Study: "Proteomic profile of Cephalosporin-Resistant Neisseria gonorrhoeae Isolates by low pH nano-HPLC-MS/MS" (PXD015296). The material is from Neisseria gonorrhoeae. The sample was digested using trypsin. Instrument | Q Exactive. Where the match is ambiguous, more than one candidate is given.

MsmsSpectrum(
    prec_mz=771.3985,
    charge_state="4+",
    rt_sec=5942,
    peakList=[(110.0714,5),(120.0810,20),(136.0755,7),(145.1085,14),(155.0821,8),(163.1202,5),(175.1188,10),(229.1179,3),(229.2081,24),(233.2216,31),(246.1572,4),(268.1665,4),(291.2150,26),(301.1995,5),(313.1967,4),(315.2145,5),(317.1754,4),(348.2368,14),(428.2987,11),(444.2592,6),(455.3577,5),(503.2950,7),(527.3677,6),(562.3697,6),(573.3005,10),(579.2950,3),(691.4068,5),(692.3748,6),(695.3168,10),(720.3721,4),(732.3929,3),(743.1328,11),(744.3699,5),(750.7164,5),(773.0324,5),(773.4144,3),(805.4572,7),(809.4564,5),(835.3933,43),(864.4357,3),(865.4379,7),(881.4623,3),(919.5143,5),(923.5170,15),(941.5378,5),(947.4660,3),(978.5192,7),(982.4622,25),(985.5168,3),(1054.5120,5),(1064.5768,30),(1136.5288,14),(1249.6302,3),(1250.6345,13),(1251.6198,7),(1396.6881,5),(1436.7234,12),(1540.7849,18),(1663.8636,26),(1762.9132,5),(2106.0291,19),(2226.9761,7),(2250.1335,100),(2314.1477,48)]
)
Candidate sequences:
- [iTRAQ4plex]-GLEEFDFPGLAVGGLSVGEPK[iTRAQ4plex]PEMYR - 99%
Explained intensity: 36% | Bond coverage: 15 of 25 | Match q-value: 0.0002 | Taxon: Neisseria gonorrhoeae | Precursor neutral mass: 3081.565 Da | Residues the ladder does not order: G1-L2, P8-G9, G13-L15, S16-V17, G18-E19, P20-K21, P22-Y25
Peaks accounted for: 175.1188 y1 | 695.3168 y5 | 1064.5768 y7 | 1250.6345 y9 | 1436.7234 y11 | 1663.8636 y14 | 1762.9132 y15 | 315.2145 b2 | 444.2592 b3 | 573.3005 b4 | 720.3721 b5 | 835.3933 b6 | 982.4622 b7 | 1136.5288 b9 | 1249.6302 b10 | 692.3748 a5 | 268.1665 internal PGL | 120.0810 F immonium | 136.0755 Y immonium | 145.1085 intact tag
Further peaks fit a co-eluting peptide: [iTRAQ4plex]-VAIVDGQNLLDLDIETLGK[iTRAQ4plex] [z=3] - 291.2150 y1 | 348.2368 y2 | 428.2987 b3 | 527.3677 b4 | 562.3697 y4 | 691.4068 y5